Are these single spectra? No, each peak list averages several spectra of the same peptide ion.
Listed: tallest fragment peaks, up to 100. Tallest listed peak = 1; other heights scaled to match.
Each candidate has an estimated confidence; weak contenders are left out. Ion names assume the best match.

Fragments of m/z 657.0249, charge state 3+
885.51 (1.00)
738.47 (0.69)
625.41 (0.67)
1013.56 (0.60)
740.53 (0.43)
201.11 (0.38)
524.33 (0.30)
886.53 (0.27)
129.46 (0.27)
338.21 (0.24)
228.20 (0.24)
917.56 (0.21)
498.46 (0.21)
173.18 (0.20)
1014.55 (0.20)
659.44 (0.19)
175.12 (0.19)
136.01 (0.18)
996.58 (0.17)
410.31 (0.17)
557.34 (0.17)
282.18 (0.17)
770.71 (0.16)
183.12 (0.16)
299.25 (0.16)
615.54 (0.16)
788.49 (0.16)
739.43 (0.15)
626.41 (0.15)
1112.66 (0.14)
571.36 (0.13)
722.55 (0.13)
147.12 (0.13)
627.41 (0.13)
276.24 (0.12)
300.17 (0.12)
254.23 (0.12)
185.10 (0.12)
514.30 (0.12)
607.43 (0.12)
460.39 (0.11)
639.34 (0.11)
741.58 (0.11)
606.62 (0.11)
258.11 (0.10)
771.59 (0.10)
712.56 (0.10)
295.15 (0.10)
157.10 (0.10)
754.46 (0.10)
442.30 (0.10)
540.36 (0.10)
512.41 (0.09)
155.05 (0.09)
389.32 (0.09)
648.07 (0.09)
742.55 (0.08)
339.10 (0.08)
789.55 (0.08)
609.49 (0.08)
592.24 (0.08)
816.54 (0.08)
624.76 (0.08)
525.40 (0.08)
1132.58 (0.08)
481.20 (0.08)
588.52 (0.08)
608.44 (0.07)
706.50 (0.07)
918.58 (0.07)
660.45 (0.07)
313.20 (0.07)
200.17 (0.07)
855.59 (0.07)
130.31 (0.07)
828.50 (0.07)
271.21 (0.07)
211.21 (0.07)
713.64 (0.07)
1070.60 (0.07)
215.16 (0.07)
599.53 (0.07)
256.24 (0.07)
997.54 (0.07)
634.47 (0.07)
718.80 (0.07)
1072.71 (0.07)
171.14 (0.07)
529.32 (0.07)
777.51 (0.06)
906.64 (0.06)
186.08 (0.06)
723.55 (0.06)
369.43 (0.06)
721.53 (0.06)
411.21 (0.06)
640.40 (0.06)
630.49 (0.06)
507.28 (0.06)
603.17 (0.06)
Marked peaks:
- y1, 147.12
- y2, 276.24
- y3, 389.32
- y4, 460.39
- y5, 588.52
- y6, 659.44
- y7, 788.49
- y8, 917.56
- y10, 1132.58
- y11^2, 615.54
- b3, 299.25
- b5, 540.36
- b7, 740.53
- y4-H2O, 442.30
- y5-NH3, 571.36
- b3-NH3, 282.18
- b6-H2O, 609.49
- b7-H2O, 722.55
- b9-H2O, 906.64
- a7, 712.56
- y6 13C, 660.45
- b7 13C, 741.58
- y7 13C, 789.55
- y8 13C, 918.58
Top candidate: KLGQLSIPSQEEAQAIEK
Conf.: near certain, 99%
Close rivals: none found
PTMs: none
Elemental formula: C85H145N23O30
Monoisotopic mass: 1968.0528 Da
Backbone bonds with an ion: 12 of 17
Residues whose order the peaks leave open: K1-G3, Q4-L5, S6-I7, S9-Q10

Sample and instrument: The sample material stems from Zea mays. The fragments were produced by HCD. Fragments were measured at unit resolution, so match them within 0.5 m/z.